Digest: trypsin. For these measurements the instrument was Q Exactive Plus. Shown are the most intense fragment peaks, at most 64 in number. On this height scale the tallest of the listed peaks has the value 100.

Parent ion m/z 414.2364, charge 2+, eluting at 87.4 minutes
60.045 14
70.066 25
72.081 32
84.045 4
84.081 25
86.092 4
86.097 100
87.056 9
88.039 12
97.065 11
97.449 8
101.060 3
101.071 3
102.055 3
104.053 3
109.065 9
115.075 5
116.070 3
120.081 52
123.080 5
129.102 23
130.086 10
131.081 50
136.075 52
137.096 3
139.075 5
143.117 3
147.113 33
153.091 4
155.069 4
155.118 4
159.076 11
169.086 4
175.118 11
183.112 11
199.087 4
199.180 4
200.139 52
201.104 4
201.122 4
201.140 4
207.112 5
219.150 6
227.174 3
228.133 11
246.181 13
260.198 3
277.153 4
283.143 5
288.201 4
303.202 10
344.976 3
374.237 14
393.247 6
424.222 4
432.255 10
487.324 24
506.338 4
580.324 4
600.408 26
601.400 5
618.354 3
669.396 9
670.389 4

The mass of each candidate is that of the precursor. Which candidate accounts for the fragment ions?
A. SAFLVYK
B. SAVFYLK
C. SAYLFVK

(C)

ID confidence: 0.98
Peak assignments:
imm L/I: 86.097
imm Y: 136.075
imm F: 120.081
a2: 131.081
y1: 147.113
imm V: 72.081
imm K-NH3: 84.081
y1-H2O: 129.102
a1: 60.045
y2: 246.181
b2: 159.076
y1-NH3: 130.086
y5: 669.396
y3: 393.247
YLF internal: 424.222
y4: 506.338
YL internal: 277.153
Likely interfering peptide: NLILAGVK (2+, m/z 414.27): b2 228.133, y3 303.202, y4 374.237, y5 487.324, y6 600.408